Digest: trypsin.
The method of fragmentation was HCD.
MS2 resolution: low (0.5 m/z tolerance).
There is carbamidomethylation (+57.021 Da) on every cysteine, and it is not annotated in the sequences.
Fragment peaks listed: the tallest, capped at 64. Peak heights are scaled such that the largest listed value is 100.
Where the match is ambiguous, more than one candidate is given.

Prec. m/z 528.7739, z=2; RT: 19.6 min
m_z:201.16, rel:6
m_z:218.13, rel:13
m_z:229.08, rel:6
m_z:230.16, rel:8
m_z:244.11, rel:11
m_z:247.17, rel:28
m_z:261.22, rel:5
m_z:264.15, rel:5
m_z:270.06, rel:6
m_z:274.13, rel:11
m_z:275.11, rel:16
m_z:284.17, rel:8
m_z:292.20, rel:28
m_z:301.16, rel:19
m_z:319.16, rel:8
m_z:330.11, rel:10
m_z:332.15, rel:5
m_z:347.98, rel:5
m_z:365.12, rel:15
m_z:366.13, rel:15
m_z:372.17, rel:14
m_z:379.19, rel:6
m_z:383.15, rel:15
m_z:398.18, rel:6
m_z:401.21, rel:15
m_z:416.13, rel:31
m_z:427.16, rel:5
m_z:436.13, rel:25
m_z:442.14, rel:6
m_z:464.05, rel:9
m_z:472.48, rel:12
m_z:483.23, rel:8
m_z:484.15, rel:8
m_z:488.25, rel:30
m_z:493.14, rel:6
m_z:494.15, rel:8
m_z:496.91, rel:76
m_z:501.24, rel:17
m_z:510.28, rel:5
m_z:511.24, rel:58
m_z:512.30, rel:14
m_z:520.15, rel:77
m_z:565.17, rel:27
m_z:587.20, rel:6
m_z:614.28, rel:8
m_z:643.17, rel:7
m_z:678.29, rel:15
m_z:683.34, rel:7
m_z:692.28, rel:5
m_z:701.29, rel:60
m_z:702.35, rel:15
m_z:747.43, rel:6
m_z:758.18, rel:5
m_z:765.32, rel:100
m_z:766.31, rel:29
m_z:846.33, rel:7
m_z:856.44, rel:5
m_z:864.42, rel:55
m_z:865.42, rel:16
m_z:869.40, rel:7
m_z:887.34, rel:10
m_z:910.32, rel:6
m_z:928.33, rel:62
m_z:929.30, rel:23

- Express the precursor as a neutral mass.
  Using (m/z − 1.00728) × 2, the mass is 1055.533 Da.

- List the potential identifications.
  KYSIEAM[+15.9949]AK - 99%

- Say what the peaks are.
  y2-NH3 = 201.16, y2 = 218.13, a2 = 264.15, b2-H2O = 274.13, b2-NH3 = 275.11, b2 = 292.20, y3 = 365.12, b3 = 379.19, y7 2+ = 383.15, y4 = 436.13, y5 = 565.17, y6 = 678.29, b6 = 692.28, y7 = 765.32, y7 M+1 = 766.31, y8 = 928.33, y8 M+1 = 929.30

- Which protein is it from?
  Flotillin-like protein FloT (floT, O32076), residues 348 to 356.

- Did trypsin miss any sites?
  The peptide has 1, after K1.

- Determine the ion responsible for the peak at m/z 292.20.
  The peak at m/z 292.20 comes from b2, that is, the first 2 residues (KY), charge 1+.

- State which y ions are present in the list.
  y2, y3, y4, y5, y6, y7 and y8.